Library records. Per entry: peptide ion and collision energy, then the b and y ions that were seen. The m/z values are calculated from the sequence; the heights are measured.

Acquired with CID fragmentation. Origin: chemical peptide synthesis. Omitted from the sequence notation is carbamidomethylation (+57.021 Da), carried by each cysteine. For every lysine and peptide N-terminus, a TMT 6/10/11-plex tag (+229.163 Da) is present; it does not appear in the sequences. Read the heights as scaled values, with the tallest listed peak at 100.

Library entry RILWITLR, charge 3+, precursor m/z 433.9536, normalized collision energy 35
175.1190 55 y1
193.6393 24 b1++
250.1813 9 b2++
251.6710 3 y4++
288.2030 13 y2
306.7234 15 b3++
344.7107 10 y5++
386.2713 45 b1
389.2507 93 y3
399.7630 37 b4++
401.2527 4 y6++
456.3051 30 b5++
457.7947 4 y7++
502.3347 100 y4
506.8289 85 b6++
563.3709 99 b7++
612.4395 6 b3
688.4141 46 y5
798.5187 8 b4
801.4981 10 y6
911.6028 3 b5
914.5822 6 y7
1012.6505 7 b6

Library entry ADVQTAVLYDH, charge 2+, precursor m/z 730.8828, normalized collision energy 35
271.1037 18 y2
301.2073 5 b1
359.1819 2 y6++
416.2343 34 b2
434.1670 30 y3
515.3027 12 b3
523.2693 4 y9++
547.2511 38 y4
580.7828 3 y10++
643.3613 21 b4
646.3195 20 y5
744.4089 10 b5
815.4460 45 b6
818.4043 4 y7
914.5145 100 b7
946.4629 2 y8
1027.5985 70 b8
1045.5312 11 y9
1160.5582 5 y10
1190.6619 38 b9
1305.6888 81 b10

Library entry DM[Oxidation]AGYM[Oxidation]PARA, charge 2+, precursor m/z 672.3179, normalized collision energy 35
317.1932 5 y3
345.1971 100 b1
391.1867 2 y7++
414.2459 9 y4
492.2325 6 b2
561.2814 5 y5
563.2697 16 b3
620.2911 3 b4
627.7941 65 b9++
724.3447 3 y6
781.3661 10 y7
783.3544 9 b5
852.4033 8 y8
930.3898 25 b6
999.4387 54 y9
1098.4797 5 b8

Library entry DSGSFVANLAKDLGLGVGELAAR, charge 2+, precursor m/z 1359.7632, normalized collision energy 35
430.2773 3 y4
576.2827 4 b4
616.3413 3 y6
715.4097 1 y7
723.3511 6 b5
772.4312 8 y8
822.4195 10 b6
832.4564 2 b12++
856.5170 2 y15++
885.5153 4 y9
893.4566 8 b7
913.5385 2 y16++
942.5367 8 y10
949.0571 6 y17++
998.5912 2 y18++
1007.4995 7 b8
1052.0962 2 b17++
1055.6207 76 y11
1072.1255 4 y19++
1115.6415 3 y20++
1120.5836 6 b9
1144.1522 3 y21++
1145.1282 5 b19++
1170.6477 14 y12
1187.6682 100 y22++
1191.6207 7 b10
1201.6702 2 b20++
1237.1887 3 b21++
1272.7073 4 b22++
1527.9056 8 y13
1548.8787 9 b11
1598.9427 13 y14
1663.9055 55 b12
1712.0267 3 y15
1776.9896 6 b13
1826.0697 8 y16
1834.0111 4 b14
1897.1068 14 y17
1947.0951 9 b15

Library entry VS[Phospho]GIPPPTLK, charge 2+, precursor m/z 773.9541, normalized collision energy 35
329.2386 2 b1
376.2757 3 y1
441.2865 1 y6++
489.3598 2 y2
496.2370 2 b2
553.2584 1 b3
666.3425 62 b4
687.4603 4 y4
784.5130 3 y5
881.5658 100 y6
994.6498 2 y7
1051.6713 7 y8

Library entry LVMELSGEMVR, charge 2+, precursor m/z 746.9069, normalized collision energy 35
274.1874 4 y2
343.2543 54 b1
396.2076 2 y7++
405.2278 30 y3
442.3227 41 b2
526.2492 1 y9++
534.2704 2 y4
573.3632 25 b3
575.7834 5 y10++
591.2919 11 y5
678.3239 27 y6
702.4058 75 b4
791.4080 60 y7
815.4898 35 b5
902.5219 32 b6
920.4506 33 y8
959.5433 14 b7
1051.4911 71 y9
1088.5859 68 b8
1150.5594 100 y10
1219.6263 30 b9
1318.6948 29 b10